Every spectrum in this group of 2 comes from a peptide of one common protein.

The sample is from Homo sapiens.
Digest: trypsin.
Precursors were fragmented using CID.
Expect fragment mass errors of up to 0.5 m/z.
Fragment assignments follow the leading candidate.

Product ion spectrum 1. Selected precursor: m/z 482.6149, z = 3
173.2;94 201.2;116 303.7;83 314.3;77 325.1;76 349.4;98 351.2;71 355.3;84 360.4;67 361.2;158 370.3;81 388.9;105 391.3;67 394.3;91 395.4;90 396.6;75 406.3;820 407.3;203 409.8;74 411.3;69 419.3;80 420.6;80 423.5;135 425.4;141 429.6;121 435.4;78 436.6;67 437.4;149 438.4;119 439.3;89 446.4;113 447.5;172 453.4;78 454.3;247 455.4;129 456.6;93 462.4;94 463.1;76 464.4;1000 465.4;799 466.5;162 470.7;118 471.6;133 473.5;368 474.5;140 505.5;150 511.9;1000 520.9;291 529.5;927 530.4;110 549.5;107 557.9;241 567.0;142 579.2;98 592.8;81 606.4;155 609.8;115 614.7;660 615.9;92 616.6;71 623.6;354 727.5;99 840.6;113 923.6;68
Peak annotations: 349.4 [y(3)], 406.3 [y(4)], 505.5 [y(5)], 606.4 [y(6)], 360.4 [y(7)^2], 409.8 [y(8)^2], 567.0 [y(12)^2], 623.6 [y(13)^2], 201.2 [b(2)], 314.3 [b(3)], 727.5 [b(8)], 840.6 [b(9)], 471.6 [b(10)^2], 520.9 [b(11)^2], 549.5 [b(12)^2], 592.8 [b(13)^2], 529.5 [y(11)-18^2], 614.7 [y(13)-18^2], 923.6 [b(10)-18], 511.9 [b(11)-18^2], 173.2 [a(2)], 407.3 [y(4) 13C]
First choice: SLIGLSGVLTVGSSR - secure, 99%

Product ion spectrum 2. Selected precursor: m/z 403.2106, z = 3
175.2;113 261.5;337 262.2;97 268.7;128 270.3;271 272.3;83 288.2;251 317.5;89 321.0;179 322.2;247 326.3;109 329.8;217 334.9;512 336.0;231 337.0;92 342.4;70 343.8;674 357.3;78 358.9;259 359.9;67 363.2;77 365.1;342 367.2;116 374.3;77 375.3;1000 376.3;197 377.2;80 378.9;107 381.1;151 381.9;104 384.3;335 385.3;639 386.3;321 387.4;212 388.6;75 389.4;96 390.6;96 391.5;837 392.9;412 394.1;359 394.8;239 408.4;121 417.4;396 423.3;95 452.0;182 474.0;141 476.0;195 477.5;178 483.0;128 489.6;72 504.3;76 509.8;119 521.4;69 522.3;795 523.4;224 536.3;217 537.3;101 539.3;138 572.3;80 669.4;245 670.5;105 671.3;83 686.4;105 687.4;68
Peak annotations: 175.2 [y(1)], 288.2 [y(2)], 375.3 [y(3)], 522.3 [y(4)], 669.4 [y(5)], 378.9 [y(6)^2], 483.0 [y(8)^2], 365.1 [y(9)^3], 381.1 [b(3)], 539.3 [b(5)], 686.4 [b(6)], 343.8 [b(6)^2], 417.4 [b(7)^2], 357.3 [y(3)-18], 504.3 [y(4)-18], 363.2 [b(3)-18], 521.4 [b(5)-18], 270.3 [b(5)^2 or y(2)-18], 376.3 [y(3) 13C], 523.4 [y(4) 13C], 670.5 [y(5) 13C]
First choice: DKHASFFSLR - secure, 99%

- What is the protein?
  Stabilin-1 (STAB1, Q9NY15).